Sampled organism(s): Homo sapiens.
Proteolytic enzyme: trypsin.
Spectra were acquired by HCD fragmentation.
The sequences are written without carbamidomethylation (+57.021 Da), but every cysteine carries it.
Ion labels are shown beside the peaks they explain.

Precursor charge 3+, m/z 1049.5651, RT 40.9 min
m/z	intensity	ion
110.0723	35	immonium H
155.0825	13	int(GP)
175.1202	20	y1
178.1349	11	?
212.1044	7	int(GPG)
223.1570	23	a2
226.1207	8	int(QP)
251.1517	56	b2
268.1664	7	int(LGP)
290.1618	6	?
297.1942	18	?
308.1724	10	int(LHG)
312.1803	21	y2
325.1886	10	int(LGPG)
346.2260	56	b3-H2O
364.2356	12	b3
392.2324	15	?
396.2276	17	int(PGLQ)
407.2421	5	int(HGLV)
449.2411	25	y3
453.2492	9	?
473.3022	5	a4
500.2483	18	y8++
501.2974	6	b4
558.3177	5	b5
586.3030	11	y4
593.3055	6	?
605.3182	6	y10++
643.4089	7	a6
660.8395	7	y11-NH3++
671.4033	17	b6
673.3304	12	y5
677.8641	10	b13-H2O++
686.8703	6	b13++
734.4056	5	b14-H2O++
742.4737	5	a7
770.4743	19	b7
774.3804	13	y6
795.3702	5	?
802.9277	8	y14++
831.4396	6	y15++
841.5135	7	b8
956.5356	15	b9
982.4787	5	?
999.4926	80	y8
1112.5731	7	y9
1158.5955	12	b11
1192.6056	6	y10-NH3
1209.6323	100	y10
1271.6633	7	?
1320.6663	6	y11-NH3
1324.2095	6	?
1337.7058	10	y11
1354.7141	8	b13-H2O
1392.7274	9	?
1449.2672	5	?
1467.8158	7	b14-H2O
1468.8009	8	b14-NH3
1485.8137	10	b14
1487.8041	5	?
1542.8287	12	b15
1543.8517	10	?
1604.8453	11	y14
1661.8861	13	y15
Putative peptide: HLLHGLVADSN[Deamidated]LTLGPGLQPLPQTSHHHR
Assignment confidence: almost certain, 99%
Formula: C139H220N44O40
Calculated mass: 3145.6533 Da
Matched intensity: 87%
Protein's organism: Homo sapiens
Residues the ladder does not order: H1-L2, S10-N11, L12-T13, P16-L18, P22-Q23